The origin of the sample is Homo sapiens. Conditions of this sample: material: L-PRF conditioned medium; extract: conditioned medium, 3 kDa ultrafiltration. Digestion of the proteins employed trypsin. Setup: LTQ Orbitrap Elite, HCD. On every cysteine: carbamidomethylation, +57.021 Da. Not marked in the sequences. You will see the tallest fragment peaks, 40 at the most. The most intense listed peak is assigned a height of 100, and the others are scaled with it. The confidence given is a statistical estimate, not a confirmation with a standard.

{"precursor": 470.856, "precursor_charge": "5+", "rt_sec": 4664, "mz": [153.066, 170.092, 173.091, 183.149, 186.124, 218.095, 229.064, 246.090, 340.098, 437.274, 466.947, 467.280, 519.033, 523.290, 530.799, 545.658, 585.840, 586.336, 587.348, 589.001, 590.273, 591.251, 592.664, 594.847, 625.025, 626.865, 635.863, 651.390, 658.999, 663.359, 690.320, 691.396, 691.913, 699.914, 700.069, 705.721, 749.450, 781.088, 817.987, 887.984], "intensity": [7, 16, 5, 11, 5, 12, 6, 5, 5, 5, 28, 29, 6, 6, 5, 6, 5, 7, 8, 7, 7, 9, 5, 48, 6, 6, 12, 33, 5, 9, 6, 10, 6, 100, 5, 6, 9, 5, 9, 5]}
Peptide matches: {"NMQNVEHVPLSLDRAMRLVK": "90%"}
Modified residues: none; Theoretical neutral mass: 2349.2409 Da; Explained intensity: 64%; Protein's organism: Homo sapiens
Assigned peaks:
mz,ion
437.274,y7^2+
594.847,y10^2+
651.390,y11^2+
699.914,y12^2+
466.947,y12^3+
749.450,y13^2+
817.987,y14^2+
545.658,y14^3+
246.090,b2
585.840,y10-H2O^2+
586.336,y10-NH3^2+
691.396,y12-NH3^2+
229.064,b2-NH3
218.095,a2
467.280,y12^3+ M+1